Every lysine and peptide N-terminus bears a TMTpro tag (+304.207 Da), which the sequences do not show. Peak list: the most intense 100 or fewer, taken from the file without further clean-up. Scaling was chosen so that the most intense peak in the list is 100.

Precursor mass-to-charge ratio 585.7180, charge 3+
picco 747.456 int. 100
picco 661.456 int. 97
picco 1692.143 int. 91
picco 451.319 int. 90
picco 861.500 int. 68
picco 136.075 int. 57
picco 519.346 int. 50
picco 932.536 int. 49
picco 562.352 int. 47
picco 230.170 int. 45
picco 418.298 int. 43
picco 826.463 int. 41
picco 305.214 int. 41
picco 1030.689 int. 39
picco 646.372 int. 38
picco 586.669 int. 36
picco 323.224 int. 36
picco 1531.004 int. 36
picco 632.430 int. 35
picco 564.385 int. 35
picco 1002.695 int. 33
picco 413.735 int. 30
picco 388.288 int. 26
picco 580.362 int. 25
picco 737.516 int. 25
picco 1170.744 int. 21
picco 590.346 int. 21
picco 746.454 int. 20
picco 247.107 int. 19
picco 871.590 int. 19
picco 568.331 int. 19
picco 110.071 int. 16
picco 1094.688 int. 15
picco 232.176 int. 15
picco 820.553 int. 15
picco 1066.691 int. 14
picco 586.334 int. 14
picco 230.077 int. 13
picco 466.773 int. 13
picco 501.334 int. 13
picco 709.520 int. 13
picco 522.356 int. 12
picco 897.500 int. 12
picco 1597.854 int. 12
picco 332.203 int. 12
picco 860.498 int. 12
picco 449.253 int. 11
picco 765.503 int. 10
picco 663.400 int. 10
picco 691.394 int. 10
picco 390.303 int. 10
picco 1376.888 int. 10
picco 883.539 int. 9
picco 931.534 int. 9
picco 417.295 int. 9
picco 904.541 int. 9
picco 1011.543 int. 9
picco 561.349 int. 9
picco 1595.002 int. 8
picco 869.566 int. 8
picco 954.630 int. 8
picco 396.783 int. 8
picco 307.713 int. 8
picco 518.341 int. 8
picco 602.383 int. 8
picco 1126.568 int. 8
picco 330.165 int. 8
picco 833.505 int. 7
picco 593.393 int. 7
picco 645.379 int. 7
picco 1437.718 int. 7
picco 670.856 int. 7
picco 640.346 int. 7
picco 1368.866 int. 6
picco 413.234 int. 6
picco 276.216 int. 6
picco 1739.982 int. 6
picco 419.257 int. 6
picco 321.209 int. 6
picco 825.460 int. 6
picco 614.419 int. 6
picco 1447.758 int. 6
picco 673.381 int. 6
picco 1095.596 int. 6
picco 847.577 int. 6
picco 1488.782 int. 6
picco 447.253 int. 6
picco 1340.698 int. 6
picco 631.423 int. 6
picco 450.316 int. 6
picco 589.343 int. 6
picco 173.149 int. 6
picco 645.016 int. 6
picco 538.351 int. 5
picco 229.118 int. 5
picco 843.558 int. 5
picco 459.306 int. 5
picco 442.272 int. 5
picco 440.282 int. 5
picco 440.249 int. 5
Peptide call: KM[+15.9949]PLPLK (fairly confident, 90%)
Calculated monoisotopic mass: 1754.1310 Da
Precursor error: +0.7 ppm
Protein match: Phenylalanine--tRNA ligase beta subunit (Farsb, Q9WUA2)
Location: 467-473
Taxon: Mus musculus
Order taken from the database: P3-L4, P5-L6
Identified fragments:
305.214 cleaved tag
451.319 y1
564.385 p-64^3+
661.456 y3
709.520 a1
737.516 b1
820.553 b2-64
871.590 y5
954.630 y6-64
1030.689 b4-64
1066.691 a4
1094.688 b4

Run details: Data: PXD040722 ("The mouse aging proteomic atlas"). Biological source: Mus musculus. Recorded for this sample: strain: C57BL/6J; genotype: wild type; mixed in run: ages 6, 15, 24 and 30 months. Enzyme used for proteolysis: trypsin. The instrument used was Orbitrap Fusion Lumos.